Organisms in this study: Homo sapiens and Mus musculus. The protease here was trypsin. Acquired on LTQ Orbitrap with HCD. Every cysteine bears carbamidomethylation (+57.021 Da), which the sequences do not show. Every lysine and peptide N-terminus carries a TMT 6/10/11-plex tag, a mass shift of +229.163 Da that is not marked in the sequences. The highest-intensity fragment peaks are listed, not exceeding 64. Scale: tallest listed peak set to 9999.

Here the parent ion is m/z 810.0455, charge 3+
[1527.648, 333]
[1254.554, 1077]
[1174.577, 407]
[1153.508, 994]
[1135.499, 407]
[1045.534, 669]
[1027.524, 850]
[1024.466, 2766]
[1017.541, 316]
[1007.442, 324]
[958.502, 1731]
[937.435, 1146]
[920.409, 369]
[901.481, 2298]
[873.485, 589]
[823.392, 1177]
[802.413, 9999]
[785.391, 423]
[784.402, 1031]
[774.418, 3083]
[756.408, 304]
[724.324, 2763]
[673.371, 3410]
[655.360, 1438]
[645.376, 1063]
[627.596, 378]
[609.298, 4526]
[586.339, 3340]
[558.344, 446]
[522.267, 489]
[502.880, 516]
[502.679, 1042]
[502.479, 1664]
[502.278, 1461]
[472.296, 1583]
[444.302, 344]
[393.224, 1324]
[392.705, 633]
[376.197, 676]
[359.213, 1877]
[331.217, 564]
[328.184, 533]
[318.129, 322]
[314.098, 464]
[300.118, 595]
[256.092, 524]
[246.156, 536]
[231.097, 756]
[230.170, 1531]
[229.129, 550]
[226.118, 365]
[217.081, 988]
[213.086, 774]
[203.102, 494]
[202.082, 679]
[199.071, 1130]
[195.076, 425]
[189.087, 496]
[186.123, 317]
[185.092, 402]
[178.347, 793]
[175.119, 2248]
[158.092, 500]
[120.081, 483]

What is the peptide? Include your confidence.
ELNSEVGSETESNVDSEFAR
Est. probability: 0.99

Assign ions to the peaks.
mz,ion
120.081,F immonium
158.092,y1-17
175.119,y1
189.087,internal-SE-28
199.071,internal-SE-18
202.082,internal-NS
203.102,internal-ET-28
213.086,internal-ET-18
217.081,internal-SE
229.129,y2-17
230.170,intact tag
231.097,internal-ET
246.156,y2
300.118,internal-SET-18
318.129,internal-SET
331.217,a1
359.213,b1
376.197,y3-17
393.224,y3
444.302,a2
472.296,b2
522.267,y4
558.344,a3
586.339,b3
609.298,y5
645.376,a4
655.360,b4-18
673.371,b4
724.324,y6
774.418,a5
784.402,b5-18
785.391,b5-17
802.413,b5
823.392,y7
873.485,a6
901.481,b6
920.409,y8-17
937.435,y8
958.502,b7
1007.442,y9-17
1017.541,a8
1024.466,y9
1027.524,b8-18
1045.534,b8
1135.499,y10-18
1153.508,y10
1174.577,b9
1254.554,y11
1527.648,y14

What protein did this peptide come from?
Dystrobrevin alpha (DTNA, Q9Y4J8, Homo sapiens), residues 634 to 653.

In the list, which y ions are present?
y1, y2, y3, y4, y5, y6, y7, y8, y9, y10, y11 and y14.